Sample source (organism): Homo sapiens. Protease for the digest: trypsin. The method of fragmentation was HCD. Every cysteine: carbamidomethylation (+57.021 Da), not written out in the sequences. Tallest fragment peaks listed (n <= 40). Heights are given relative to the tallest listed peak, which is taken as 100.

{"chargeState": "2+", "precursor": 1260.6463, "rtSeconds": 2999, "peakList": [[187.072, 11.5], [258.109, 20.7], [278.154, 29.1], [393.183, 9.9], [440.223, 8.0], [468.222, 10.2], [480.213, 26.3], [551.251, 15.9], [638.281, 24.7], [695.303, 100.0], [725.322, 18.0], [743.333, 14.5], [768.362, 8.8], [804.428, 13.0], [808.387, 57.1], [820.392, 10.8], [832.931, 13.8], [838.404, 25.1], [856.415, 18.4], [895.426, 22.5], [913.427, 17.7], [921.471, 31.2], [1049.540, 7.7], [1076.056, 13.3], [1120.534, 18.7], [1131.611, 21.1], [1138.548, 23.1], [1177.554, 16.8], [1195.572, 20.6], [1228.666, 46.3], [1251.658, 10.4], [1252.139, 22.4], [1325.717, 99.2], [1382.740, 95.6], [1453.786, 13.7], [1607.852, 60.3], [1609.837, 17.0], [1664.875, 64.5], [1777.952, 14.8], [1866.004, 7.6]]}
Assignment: GEALGGGGGSLGPGAGPPPLLLGSASDMK (very strong)
Elemental formula: C108H178N30O37S
Precursor error: +3.6 ppm
Bond coverage: 18 of 28
Protein: Protein FAM43A (FAM43A, Q8N2R8)
Residues: 322-350
Protein's organism: Homo sapiens
Residues whose order the peaks leave open: G1-E2, L4-S10, P13-G14, P19-L20, M28-K29
Labelled peaks: 278.154 is y2; 393.183 is y3; 480.213 is y4; 551.251 is y5; 638.281 is y6; 695.303 is y7; 808.387 is y8; 921.471 is y9; 1131.611 is y11; 1228.666 is y12; 1325.717 is y13; 1382.740 is y14; 1453.786 is y15; 1607.852 is y17; 804.428 is y17²⁺; 1664.875 is y18; 832.931 is y18²⁺; 1777.952 is y19; 187.072 is b2; 258.109 is b3; 743.333 is b10; 856.415 is b11; 913.427 is b12; 1138.548 is b15; 1195.572 is b16; 725.322 is b10-H2O; 838.404 is b11-H2O; 895.426 is b12-H2O; 1120.534 is b15-H2O; 1177.554 is b16-H2O; 1252.139 is precursor-NH3²⁺